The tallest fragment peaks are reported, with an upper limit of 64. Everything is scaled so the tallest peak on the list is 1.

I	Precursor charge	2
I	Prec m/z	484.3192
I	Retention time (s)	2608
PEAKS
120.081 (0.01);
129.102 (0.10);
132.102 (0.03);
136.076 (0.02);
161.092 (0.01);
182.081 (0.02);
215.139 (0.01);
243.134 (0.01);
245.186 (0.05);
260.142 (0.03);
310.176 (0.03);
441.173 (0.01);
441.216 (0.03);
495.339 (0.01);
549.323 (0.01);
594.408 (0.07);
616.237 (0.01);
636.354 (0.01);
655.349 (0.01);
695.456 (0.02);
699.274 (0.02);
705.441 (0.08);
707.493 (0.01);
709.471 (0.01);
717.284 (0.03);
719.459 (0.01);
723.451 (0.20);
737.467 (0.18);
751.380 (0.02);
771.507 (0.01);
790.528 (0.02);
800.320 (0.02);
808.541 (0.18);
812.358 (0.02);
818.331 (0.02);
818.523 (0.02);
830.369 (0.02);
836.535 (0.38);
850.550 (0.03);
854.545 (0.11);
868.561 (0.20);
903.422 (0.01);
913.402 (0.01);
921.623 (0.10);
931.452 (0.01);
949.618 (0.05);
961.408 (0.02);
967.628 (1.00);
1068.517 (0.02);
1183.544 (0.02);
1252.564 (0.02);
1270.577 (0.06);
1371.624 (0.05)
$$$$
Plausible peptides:
- VPRLKELI (0.90)
- VPRIKEII (0.05)
Modified residues: none
Elemental formula: C45H82N12O11
Monoisotopic mass: 966.6226 Da
Error: +1.3 ppm
Backbone bonds with an ion: 5 of 7
Observed mass: 966.624 Da
Ions assigned for the first candidate: 967.628 = precursor; 836.535 = b7; 868.561 = y7; 723.451 = b6; 737.467 = internal-PRLKEL; 808.541 = a7; 705.441 = b6-H2O; 594.408 = b5; 245.186 = y2; 850.550 = y7-H2O; 132.102 = y1; 695.456 = a6; 818.523 = b7-H2O; 771.507 = y6; 495.339 = internal-PRLK

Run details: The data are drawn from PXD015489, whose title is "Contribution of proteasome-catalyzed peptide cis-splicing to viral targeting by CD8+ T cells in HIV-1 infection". In terms of species, the sample is from Homo sapiens. Recorded for this sample: strain: C8166; material: T cell line cells; treatment: uninfected; extract: HLA class I-bound peptides (W6/32 immunoprecipitation). Peptides analyzed as is, no protease digest. The experiment used Orbitrap Fusion Lumos as its mass spectrometer.